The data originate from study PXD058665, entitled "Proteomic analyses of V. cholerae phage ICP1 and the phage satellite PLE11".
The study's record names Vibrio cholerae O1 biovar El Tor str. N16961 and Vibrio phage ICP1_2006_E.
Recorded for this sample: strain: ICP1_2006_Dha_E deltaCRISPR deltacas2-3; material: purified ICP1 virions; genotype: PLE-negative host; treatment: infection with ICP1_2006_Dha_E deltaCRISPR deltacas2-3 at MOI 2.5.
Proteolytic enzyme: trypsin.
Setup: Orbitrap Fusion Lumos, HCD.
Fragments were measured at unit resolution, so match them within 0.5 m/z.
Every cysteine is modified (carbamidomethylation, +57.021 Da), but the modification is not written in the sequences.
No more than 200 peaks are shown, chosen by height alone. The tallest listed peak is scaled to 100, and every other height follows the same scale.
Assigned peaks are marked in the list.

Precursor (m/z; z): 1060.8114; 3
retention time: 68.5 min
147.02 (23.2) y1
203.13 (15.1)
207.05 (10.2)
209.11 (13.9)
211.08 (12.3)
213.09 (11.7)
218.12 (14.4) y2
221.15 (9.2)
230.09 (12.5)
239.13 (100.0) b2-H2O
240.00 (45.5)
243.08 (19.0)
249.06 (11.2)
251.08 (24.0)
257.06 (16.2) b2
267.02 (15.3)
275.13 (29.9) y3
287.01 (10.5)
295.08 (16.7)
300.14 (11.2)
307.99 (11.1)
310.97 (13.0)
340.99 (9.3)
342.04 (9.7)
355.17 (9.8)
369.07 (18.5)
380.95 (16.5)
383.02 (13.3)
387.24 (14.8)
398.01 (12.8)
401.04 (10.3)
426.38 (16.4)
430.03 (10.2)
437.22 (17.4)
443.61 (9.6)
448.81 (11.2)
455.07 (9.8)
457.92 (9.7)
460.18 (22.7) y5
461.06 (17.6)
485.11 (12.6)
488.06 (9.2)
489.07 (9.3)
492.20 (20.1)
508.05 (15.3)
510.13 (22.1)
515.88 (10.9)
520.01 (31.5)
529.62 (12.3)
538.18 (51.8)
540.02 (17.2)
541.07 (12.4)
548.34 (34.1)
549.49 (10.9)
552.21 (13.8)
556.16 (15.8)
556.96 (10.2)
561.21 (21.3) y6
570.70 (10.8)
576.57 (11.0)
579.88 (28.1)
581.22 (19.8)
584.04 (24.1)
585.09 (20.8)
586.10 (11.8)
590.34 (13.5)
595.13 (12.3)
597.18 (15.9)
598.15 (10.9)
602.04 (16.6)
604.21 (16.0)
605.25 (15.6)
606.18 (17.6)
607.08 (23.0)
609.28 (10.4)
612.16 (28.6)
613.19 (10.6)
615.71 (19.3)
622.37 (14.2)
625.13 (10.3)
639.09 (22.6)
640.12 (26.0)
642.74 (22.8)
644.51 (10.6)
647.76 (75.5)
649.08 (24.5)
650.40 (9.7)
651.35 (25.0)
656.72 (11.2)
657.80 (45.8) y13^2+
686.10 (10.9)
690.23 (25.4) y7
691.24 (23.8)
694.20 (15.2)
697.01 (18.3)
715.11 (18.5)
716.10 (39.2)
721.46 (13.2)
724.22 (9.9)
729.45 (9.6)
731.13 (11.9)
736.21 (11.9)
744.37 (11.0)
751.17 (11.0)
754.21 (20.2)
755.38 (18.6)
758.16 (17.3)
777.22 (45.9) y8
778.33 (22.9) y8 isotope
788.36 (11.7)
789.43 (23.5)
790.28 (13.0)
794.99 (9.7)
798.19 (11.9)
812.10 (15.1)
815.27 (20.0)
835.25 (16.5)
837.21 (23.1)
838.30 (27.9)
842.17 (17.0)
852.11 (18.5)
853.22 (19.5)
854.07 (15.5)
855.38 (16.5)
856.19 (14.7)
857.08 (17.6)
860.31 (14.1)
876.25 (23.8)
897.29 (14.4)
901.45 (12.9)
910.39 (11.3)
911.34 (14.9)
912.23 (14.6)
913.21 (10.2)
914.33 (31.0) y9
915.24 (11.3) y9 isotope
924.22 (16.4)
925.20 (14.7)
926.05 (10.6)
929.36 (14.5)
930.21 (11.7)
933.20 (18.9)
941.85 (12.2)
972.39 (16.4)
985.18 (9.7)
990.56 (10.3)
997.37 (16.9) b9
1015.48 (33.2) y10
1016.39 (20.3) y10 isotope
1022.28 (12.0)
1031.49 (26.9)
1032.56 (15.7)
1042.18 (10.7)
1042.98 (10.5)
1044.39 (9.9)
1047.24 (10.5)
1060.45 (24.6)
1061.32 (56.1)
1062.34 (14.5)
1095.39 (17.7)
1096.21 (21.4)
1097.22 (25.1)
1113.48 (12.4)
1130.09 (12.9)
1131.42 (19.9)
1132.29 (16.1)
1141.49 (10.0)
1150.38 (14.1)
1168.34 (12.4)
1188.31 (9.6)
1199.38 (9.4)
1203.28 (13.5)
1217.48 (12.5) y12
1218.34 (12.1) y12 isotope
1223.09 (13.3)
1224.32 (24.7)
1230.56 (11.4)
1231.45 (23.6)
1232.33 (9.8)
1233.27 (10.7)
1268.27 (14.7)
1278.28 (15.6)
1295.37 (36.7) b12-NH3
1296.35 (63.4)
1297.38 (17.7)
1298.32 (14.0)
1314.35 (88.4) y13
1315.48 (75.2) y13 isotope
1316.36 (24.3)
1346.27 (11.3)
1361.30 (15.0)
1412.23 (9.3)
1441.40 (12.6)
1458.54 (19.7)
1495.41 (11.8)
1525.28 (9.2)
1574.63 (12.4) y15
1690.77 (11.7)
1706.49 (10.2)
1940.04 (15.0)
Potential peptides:
* QQM(+15.99)TNLHAGDQ(+0.98)AYMFLPSDTHSETGQGAK (very low, 25%)
* QQMTNLHAGDQ(+0.98)AYM(+15.99)FLPSDTHSETGQGAK (very low, 20%)
* QQMTN(+0.98)LHAGDQAYM(+15.99)FLPSDTHSETGQGAK (very low, 15%)
* QQMTNLHAGDQAYM(+15.99)FLPSDTHSETGQGAK isolated at M+1 (very low, 10%)
Measured neutral mass: 3179.412 Da